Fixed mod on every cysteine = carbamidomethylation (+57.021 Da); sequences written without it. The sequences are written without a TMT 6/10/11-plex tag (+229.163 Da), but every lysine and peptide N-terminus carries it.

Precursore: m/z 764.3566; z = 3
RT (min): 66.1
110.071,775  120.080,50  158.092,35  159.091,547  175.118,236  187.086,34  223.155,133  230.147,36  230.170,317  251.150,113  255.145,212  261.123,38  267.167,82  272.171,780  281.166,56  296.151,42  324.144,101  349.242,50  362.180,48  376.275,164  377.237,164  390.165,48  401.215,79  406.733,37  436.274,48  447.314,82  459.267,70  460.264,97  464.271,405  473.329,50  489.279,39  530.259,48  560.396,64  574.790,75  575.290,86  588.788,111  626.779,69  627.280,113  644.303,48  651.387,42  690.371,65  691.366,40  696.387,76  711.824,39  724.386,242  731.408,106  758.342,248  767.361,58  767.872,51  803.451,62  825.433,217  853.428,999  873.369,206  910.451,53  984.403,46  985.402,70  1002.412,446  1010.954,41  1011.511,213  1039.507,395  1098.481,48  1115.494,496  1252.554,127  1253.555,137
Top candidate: FSPYEWHLEDNNEEPR (confident)
Modifications: only the fixed ones
Elemental formula: C100[13C]4H144N25[15N]O33
Share of listed intensity explained: 83%
Bond coverage: 14 of 15
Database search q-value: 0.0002
Measured neutral mass: 2290.048 Da
Interpreted peaks:
- 175.12: y1 +R
- 272.17: y2 +P
- 401.22: y3 +E
- 530.26: y4 +E
- 644.30: y5 +N
- 758.34: y6 +N
- 873.37: y7 +D
- 1002.41: y8 +E
- 1115.49: y9 +L
- 1252.55: y10 +H
- 626.78: y10^2+
- 377.24: b1 +F
- 464.27: b2 +S
- 724.39: b4 +PY
- 853.43: b5 +E
- 1039.51: b6 +W
- 588.79: b7^2+ +H
- 767.36: b10^2+ +LED
- 158.09: y1-NH3
- 255.15: y2-NH3
- 984.40: y8-H2O
- 349.24: a1
- 436.27: a2
- 696.39: a4
- 825.43: a5
- 1011.51: a6
- 223.16: int(HL-CO)
- 251.15: int(HL)
- 261.12: int(PY)
- 296.15: int(WH-CO)
- 324.14: int(WH)
- 390.17: int(PYE)
- 110.07: immonium H
- 120.08: immonium F
- 159.09: immonium W
- 230.17: intact tag
- 1253.56: y10 13C

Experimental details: Species listed for the study: Homo sapiens and Mus musculus. The sample: method: TMT isobaric labelling, high pH reversed-phase fractionation, nanoLC-MS/MS DDA; fraction: fraction 10. The enzyme used for digestion was trypsin. Spectra were acquired by HCD fragmentation.